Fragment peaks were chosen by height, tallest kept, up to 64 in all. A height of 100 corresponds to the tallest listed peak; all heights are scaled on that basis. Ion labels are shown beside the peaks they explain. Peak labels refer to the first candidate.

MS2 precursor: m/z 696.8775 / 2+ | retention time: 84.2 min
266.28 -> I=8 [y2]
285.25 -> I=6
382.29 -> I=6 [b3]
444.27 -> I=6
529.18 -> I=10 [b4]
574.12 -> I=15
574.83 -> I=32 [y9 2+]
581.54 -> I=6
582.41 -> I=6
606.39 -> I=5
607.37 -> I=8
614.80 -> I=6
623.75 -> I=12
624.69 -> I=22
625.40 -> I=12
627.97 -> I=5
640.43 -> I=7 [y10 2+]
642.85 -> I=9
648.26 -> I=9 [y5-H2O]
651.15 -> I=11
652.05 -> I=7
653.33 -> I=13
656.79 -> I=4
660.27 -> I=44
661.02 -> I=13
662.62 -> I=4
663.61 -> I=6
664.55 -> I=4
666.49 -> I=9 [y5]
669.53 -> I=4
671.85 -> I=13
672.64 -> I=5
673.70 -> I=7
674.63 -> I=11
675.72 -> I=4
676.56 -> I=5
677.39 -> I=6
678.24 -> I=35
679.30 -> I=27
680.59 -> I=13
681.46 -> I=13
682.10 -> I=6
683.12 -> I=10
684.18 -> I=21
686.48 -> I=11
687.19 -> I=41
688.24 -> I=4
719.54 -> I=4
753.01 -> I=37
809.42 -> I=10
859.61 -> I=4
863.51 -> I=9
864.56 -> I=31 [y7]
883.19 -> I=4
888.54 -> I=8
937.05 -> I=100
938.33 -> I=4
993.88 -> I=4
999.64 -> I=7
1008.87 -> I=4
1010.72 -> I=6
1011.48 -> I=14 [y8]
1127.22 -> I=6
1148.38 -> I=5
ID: IMHFPTWVDLK[Label:13C(6)]
Confidence in the match: 65%
Measured neutral mass: 1391.740 Da

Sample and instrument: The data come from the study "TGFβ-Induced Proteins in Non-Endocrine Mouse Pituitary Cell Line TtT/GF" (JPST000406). Sample origin: Mus musculus. Recorded for this sample: strain: TtT/GF; material: cultured cells; silac mix: vehicle (light) and SB431542 TGFβ receptor I inhibitor (heavy); fraction: fraction 15. Proteolysis: trypsin. The mass spectrometer used for acquisition was LTQ Orbitrap. Expect fragment mass errors of up to 0.5 m/z.